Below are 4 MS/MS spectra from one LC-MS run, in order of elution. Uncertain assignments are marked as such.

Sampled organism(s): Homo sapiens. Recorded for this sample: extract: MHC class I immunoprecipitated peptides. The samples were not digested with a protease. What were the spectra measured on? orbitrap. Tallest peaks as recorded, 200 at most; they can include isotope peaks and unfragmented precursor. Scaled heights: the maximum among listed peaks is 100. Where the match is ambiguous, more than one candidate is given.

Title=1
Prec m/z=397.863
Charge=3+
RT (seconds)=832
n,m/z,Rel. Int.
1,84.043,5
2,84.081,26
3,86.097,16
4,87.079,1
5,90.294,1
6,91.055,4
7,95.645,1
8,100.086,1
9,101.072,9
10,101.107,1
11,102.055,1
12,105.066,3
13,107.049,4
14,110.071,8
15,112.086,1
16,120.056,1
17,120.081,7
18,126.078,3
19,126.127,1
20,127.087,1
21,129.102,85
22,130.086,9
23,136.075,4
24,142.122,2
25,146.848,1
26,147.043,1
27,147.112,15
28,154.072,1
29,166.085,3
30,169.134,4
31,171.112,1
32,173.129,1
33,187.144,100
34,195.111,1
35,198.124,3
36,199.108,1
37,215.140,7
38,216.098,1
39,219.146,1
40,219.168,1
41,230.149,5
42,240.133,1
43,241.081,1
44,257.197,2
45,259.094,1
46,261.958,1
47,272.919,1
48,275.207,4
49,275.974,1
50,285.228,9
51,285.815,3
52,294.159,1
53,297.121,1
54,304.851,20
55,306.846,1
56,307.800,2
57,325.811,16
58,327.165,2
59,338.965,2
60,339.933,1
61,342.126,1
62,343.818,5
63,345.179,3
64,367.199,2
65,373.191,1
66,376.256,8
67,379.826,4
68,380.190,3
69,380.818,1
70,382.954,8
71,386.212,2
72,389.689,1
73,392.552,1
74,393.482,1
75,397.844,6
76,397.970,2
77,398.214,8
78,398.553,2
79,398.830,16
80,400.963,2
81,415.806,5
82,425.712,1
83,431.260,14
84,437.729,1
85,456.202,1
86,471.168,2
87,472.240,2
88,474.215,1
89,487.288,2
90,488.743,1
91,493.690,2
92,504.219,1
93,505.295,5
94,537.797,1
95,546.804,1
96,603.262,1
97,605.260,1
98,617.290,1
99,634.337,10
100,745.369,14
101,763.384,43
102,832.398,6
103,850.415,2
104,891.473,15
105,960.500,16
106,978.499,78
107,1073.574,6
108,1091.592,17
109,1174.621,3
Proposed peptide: no peptide assigned
Precursor neutral mass: 1190.567 Da

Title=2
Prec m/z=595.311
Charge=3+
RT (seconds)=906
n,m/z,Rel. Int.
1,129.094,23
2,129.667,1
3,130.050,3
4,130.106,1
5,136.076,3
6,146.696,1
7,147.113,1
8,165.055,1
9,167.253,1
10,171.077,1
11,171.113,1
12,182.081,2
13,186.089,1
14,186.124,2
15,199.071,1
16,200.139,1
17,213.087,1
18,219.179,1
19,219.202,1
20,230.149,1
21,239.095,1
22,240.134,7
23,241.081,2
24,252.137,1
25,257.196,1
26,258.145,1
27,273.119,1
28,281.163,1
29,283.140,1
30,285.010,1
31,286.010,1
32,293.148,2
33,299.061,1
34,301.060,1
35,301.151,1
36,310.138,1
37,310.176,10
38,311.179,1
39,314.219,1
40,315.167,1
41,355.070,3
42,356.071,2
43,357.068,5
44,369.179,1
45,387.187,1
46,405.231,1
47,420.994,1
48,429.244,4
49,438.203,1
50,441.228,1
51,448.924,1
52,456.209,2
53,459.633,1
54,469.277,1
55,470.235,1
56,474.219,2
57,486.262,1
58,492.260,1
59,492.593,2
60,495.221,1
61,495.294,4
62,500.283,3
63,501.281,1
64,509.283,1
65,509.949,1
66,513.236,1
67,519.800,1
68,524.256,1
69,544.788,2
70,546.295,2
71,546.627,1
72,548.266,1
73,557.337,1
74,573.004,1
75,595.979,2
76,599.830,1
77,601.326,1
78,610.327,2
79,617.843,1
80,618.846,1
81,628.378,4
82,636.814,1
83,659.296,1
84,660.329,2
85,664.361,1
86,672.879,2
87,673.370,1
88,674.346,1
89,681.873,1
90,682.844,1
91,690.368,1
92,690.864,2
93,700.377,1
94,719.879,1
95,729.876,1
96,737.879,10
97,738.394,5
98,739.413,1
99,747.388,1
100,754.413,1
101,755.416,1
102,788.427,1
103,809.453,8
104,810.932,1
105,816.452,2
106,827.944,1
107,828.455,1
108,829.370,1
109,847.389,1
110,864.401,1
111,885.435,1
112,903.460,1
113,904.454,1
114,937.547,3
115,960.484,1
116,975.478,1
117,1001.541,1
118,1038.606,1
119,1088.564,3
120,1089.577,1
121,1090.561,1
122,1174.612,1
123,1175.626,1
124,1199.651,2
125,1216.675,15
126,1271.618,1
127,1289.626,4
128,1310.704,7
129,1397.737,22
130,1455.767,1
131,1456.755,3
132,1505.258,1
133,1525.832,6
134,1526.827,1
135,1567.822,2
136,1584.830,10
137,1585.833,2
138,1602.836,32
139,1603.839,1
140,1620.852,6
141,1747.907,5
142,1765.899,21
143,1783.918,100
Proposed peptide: no peptide assigned
Precursor neutral mass: 1782.911 Da

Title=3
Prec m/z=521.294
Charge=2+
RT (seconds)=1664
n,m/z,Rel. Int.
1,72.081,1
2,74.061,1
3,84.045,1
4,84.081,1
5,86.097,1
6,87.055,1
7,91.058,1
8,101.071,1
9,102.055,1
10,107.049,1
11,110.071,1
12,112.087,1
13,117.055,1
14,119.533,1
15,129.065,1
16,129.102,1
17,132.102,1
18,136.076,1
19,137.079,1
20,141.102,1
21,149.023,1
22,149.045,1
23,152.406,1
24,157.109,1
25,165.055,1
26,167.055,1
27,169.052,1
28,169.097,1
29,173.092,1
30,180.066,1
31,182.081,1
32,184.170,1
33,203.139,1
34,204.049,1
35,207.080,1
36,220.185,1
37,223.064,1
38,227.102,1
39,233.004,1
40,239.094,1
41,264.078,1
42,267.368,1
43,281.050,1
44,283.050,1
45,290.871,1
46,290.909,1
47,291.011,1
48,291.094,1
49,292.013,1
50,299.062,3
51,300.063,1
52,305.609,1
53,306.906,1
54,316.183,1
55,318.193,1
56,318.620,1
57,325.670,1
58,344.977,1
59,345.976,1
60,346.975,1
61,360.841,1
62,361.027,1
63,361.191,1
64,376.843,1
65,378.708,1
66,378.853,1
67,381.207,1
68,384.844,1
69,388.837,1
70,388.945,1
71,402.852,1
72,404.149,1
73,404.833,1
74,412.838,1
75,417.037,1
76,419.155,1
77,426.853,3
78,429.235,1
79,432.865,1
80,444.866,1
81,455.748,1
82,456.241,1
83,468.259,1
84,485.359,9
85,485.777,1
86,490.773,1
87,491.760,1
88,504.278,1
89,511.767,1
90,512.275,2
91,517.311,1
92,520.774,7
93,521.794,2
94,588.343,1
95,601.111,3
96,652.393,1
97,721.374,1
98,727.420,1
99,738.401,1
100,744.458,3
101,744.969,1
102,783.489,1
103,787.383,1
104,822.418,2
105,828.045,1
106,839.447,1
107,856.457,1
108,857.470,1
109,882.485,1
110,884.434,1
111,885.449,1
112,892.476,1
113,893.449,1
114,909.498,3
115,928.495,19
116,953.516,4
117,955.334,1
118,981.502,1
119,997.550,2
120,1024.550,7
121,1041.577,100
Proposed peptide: no reliable match
Precursor neutral mass: 1040.573 Da

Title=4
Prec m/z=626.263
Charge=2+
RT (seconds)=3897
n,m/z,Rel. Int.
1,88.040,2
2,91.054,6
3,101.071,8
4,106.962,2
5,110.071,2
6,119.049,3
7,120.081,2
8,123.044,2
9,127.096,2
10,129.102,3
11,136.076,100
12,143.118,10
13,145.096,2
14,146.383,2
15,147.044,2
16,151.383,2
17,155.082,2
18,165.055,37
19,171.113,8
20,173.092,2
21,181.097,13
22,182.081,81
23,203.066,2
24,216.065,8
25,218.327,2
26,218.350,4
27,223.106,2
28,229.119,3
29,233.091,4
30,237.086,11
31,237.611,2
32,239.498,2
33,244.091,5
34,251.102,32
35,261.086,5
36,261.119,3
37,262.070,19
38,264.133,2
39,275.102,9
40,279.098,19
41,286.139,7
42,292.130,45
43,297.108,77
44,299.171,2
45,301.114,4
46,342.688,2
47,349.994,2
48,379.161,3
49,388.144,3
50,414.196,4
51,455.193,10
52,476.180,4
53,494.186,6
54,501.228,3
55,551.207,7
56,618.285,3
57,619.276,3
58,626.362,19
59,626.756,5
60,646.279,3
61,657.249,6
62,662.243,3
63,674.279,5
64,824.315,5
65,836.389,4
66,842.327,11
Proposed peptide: YQYSDQGIDY [fairly confident]
Mods: none
Calculated mass: 1250.5091 Da
Explained intensity: 70%
Organism: Homo sapiens
Precursor neutral mass: 1250.511 Da
Explained peaks:
88.040  Imm-D
101.071  Imm-Q
136.076  Imm-Y
143.118  GI-CO internal
171.113  GI internal
182.081  y1
203.066  SD internal
223.106  YS-CO internal
229.119  ID internal
233.091  YS-H2O internal
244.091  DQ internal
251.102  YS internal
264.133  a2
275.102  b2-NH3
279.098  y2-H2O
286.139  GID internal
292.130  b2
297.108  y2
299.171  QGI internal
301.114  DQG internal
379.161  QYS internal
388.144  SDQG internal
414.196  DQGI internal
455.193  b3
494.186  QYSD internal
657.249  b5
824.315  b7-H2O
842.327  b7